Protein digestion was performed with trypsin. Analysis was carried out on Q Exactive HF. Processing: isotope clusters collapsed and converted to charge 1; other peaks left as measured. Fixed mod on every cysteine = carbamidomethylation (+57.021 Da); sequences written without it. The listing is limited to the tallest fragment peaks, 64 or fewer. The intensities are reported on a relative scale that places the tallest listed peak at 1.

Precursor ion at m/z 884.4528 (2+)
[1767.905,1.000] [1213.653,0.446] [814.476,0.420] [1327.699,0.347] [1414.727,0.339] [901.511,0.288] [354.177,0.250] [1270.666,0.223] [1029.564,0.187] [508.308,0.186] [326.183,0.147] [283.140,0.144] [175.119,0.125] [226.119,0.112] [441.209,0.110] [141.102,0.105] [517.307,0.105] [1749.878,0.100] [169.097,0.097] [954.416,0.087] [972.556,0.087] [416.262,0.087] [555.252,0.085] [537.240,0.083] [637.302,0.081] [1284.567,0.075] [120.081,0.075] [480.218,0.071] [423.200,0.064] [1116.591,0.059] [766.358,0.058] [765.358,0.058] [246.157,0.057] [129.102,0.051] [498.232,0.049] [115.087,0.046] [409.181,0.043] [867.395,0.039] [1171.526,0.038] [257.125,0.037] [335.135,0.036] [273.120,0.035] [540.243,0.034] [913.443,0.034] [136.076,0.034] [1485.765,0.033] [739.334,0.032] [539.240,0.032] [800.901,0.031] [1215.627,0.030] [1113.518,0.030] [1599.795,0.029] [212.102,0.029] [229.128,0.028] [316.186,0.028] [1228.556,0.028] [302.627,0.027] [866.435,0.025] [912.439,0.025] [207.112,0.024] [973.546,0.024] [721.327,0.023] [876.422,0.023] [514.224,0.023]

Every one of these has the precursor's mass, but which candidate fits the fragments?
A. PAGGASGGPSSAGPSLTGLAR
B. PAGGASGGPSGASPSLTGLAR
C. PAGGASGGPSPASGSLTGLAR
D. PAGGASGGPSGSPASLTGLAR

Answer: B (PAGGASGGPSGASPSLTGLAR). Matched b and y ions stand at 22 for A, 25 for B, 20 for C and 21 for D.

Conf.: 99%
Assignments: 1767.905: p | 1213.653: y13 | 814.476: y8 | 1327.699: y15 | 1414.727: y16 | 901.511: y9 | 354.177: b5 | 1270.666: y14 | 1029.564: y11 | 326.183: a5 | 283.140: b4 | 175.119: y1 | 226.119: b3 | 441.209: b6 | 141.102: a2 | 517.307: y5 | 169.097: b2 | 954.416: b13 | 972.556: y10 | 416.262: y4 | 555.252: b8 | 537.240: b8-H2O | 480.218: b7-H2O | 423.200: b6-H2O | 1116.591: y12 | 246.157: y2 | 498.232: b7 | 867.395: b12 | 257.125: int(AGGA) | 273.120: int(GGAS) | 1485.765: y17 | 739.334: b10 | 1599.795: y19 | 212.102: int(GGP) | 229.128: y2-NH3 | 721.327: b10-H2O